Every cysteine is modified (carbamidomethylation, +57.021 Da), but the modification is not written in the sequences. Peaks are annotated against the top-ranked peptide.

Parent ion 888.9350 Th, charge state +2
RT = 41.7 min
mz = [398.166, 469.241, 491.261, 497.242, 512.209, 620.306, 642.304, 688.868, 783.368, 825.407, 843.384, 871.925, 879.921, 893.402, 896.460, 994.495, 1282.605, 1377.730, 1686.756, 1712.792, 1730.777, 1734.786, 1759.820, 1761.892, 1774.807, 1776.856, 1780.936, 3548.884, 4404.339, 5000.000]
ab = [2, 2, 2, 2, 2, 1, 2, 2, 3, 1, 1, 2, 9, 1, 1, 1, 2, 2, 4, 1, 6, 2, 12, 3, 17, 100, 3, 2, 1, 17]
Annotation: precursor = 1776.856, precursor-H2O++ = 879.921, y6 = 783.368, y4 = 491.261, b5 = 512.209, y5 = 620.306, b9 = 994.495, y7 = 896.460
Candidate sequences:
#1 HTSADQQLIYEGTWK - 0.90
Chemical formula: C79H117N21O26; Theoretical neutral mass: 1775.8479 Da; Error: +4.3 ppm; Bond coverage: 5 of 14; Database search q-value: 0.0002; Stretches of unproven order: H1-D5, Q6-L8, G12-K15

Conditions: The sample material stems from Adineta vaga. Sample conditions: material: whole animal soluble protein extract. Enzyme: trypsin. Recorded on timsTOF Pro.